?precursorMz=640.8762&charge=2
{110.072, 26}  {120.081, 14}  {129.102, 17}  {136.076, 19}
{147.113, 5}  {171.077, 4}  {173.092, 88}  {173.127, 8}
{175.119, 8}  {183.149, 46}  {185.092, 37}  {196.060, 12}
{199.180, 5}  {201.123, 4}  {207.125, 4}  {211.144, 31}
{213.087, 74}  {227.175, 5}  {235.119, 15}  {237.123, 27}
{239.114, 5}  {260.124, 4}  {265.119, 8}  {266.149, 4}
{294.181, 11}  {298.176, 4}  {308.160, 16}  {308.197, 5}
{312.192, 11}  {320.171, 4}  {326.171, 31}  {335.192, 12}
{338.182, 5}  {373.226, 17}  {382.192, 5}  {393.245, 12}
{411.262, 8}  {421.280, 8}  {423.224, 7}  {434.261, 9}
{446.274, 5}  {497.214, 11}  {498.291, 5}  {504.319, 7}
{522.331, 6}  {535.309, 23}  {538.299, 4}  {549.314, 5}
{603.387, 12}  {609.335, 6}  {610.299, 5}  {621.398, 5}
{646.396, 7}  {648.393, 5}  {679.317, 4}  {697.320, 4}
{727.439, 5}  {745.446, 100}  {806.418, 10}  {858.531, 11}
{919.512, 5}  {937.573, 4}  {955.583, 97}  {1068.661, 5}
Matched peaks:
y(1) +K 147.113
y(3) +ST 335.192
y(4) +V 434.261
y(5) +T 535.309
y(6) +I 648.393
y(7) +P 745.446
y(7)++ 373.226
y(8) +L 858.531
y(9) +P 955.583
y(10) +L 1068.661
b(2) +DP 213.087
b(3) +L 326.171
b(4) +P 423.224
y(1)-H2O 129.102
y(7)-H2O 727.439
y(9)-H2O 937.573
b(3)-H2O 308.160
a(2) 185.092
a(3) 298.176
int. TV-CO 173.127
int. PL-CO 183.149
int. TV 201.123
int. PL 211.144
int. PIT-H2O 294.181
int. PLP 308.197
int. PIT 312.192
int. PITV 411.262
int. PLPL 421.280
int. PITVS 498.291
int. PLPIT 522.331
int. PLPITV 621.398
Interpretation: DPLPLPITVSTK
Confidence: high, 99%
Next best: none close
Modifications: none
Calculated monoisotopic mass: 1279.7388 Da
Mass error: -0.7 ppm
Share of listed intensity explained: 63%
Order taken from the database: D1-P2, S10-T11

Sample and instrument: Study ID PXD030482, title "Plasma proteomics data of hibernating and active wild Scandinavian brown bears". The biological source of the sample is Ursus arctos arctos. EDTA plasma denatured with deoxycholate, reduced, alkylated, 50K MWCO filtration, permeate trypsin digested, StageTip desalted; nanoLC (C18, 60 min gradient) Q Exactive HF, data-dependent top-20 HCD, positive mode. Experimental condition: material: blood plasma (EDTA); extract: 50K MWCO filter permeate. The peptides come from proteins digested with trypsin. Precursors were fragmented using HCD; instrument: Q Exactive HF.